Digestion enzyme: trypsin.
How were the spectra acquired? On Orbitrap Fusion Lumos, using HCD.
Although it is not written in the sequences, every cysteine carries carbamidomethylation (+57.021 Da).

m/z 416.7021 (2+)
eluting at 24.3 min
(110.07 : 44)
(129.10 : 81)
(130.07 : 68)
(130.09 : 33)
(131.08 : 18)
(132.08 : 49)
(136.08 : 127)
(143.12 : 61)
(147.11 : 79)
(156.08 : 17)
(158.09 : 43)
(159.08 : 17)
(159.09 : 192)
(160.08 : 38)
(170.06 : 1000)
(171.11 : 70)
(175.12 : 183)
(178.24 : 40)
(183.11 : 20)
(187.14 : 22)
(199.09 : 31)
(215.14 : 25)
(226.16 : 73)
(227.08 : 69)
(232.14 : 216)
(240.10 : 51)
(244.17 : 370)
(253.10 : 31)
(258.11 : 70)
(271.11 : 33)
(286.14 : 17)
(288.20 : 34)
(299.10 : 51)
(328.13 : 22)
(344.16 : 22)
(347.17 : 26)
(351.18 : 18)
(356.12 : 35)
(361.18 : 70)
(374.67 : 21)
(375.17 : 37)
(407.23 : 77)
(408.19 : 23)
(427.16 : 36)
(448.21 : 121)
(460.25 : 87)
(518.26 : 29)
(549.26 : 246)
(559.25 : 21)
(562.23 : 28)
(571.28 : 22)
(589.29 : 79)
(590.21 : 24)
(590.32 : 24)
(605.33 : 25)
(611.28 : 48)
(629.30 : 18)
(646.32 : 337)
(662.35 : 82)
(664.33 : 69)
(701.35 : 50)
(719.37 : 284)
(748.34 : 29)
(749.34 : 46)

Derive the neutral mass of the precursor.
Result 831.390 Da; calc: (m/z − 1.00728) × 2.

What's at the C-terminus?
It is arginine (R).

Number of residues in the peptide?
7 residues long.

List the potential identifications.
#1 WGEVADR (prob. 99%)

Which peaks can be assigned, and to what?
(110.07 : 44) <unknown>
(129.10 : 81) <unknown>
(130.07 : 68) <unknown>
(130.09 : 33) <unknown>
(131.08 : 18) <unknown>
(132.08 : 49) <unknown>
(136.08 : 127) <unknown>
(143.12 : 61) <unknown>
(147.11 : 79) <unknown>
(156.08 : 17) <unknown>
(158.09 : 43) <y1-NH3>
(159.08 : 17) <unknown>
(159.09 : 192) <Imm-W>
(160.08 : 38) <unknown>
(170.06 : 1000) <unknown>
(171.11 : 70) <unknown>
(175.12 : 183) <y1>
(178.24 : 40) <unknown>
(183.11 : 20) <unknown>
(187.14 : 22) <unknown>
(199.09 : 31) <unknown>
(215.14 : 25) <unknown>
(226.16 : 73) <unknown>
(227.08 : 69) <unknown>
(232.14 : 216) <unknown>
(240.10 : 51) <unknown>
(244.17 : 370) <unknown>
(253.10 : 31) <unknown>
(258.11 : 70) <unknown>
(271.11 : 33) <unknown>
(286.14 : 17) <internal GEV>
(288.20 : 34) <unknown>
(299.10 : 51) <unknown>
(328.13 : 22) <unknown>
(344.16 : 22) <y3-NH3>
(347.17 : 26) <unknown>
(351.18 : 18) <unknown>
(356.12 : 35) <unknown>
(361.18 : 70) <y3>
(374.67 : 21) <unknown>
(375.17 : 37) <unknown>
(407.23 : 77) <unknown>
(408.19 : 23) <parent-NH3 2+>
(427.16 : 36) <unknown>
(448.21 : 121) <unknown>
(460.25 : 87) <y4>
(518.26 : 29) <unknown>
(549.26 : 246) <unknown>
(559.25 : 21) <unknown>
(562.23 : 28) <unknown>
(571.28 : 22) <y5-H2O>
(589.29 : 79) <y5>
(590.21 : 24) <unknown>
(590.32 : 24) <unknown>
(605.33 : 25) <unknown>
(611.28 : 48) <unknown>
(629.30 : 18) <y6-NH3>
(646.32 : 337) <y6>
(662.35 : 82) <unknown>
(664.33 : 69) <unknown>
(701.35 : 50) <unknown>
(719.37 : 284) <unknown>
(748.34 : 29) <unknown>
(749.34 : 46) <unknown>
Another precursor seems to contribute: LGLTTDGR (2+), giving b2 at 171.11; y2 at 232.14; y3 at 347.17; y4 at 448.21; y5 at 549.26; y6 at 662.35; y7 at 719.37